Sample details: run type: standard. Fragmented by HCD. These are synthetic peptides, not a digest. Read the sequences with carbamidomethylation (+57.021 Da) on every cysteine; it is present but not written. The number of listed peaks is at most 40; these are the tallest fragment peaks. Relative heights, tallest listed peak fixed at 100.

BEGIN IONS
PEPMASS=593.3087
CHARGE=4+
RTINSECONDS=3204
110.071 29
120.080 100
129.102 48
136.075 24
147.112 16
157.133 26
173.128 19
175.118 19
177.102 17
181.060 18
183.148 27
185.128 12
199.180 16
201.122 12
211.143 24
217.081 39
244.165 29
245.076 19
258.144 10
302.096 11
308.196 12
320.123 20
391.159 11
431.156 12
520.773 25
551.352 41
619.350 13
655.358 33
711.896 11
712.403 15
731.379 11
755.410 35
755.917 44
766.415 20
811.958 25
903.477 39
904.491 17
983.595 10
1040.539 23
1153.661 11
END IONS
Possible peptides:
1. DEGFDAIISIGVIHHFSTKQR (confidence 0.99)
Mods: none | Molecular formula: C106H164N30O32 | Precursor error: -3.0 ppm | Backbone bonds with an ion: 11 of 20
Peak identities:
120.08: immonium F
755.92: y13(2+) M+1
217.08: a2
903.48: y7
755.41: y13(2+)
655.36: y11(2+)
110.07: immonium H
157.13: int AI-CO
520.77: y8(2+)
811.96: y14(2+)
1040.54: y8
766.42: y6
320.12: int GFD
245.08: b2
173.13: int IS-CO
175.12: y1
712.40: y12(2+) M+1
619.35: y5
185.13: int AI
201.12: int IS
431.16: b4-H2O
711.90: y12(2+)
302.10: b3
391.16: int GFDA
258.14: int SIG